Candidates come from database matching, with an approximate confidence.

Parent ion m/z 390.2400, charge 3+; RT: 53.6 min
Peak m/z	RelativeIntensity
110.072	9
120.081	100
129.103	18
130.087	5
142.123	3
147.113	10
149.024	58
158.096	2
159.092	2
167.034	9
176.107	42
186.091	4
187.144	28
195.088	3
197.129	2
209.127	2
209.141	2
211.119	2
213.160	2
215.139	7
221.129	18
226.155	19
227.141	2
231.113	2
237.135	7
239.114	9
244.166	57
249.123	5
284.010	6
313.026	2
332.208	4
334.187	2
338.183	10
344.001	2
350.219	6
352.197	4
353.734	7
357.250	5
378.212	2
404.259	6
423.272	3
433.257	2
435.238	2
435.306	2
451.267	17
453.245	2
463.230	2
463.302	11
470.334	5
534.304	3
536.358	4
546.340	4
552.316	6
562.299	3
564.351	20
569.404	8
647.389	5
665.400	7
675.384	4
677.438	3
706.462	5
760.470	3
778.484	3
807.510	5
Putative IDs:
- FTITHVLIPK, probability 99%
Modified residues: none
Elemental formula: C57H93N13O13
Protein: STAM-binding protein (STAMBP, O95630)
Protein positions: 294-303
Peak assignments: {"imm H": 110.072, "imm F": 120.081, "y1-H2O": 129.103, "y1-NH3": 130.087, "y1": 147.113, "TI-CO internal": 187.144, "TI-H2O internal": 197.129, "HV-CO internal": 209.141, "TH-CO internal": 211.119, "VL internal": 213.160, "TI internal": 215.139, "a2": 221.129, "y2-H2O": 226.155, "y2-NH3": 227.141, "b2-H2O": 231.113, "HV internal": 237.135, "TH internal": 239.114, "y2": 244.166, "b2": 249.123, "ITH-H2O internal": 334.187, "THV internal": 338.183, "HVL internal": 350.219, "ITH internal": 352.197, "y6(2+)": 353.734, "y3": 357.250, "y7(2+)": 404.259, "ITHV internal": 451.267, "TITH internal": 453.245, "HVLI internal": 463.302, "y4": 470.334, "y5": 569.404, "y6": 706.462, "y7": 807.510}

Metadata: Sample organism: Homo sapiens. Fragmentation: HCD.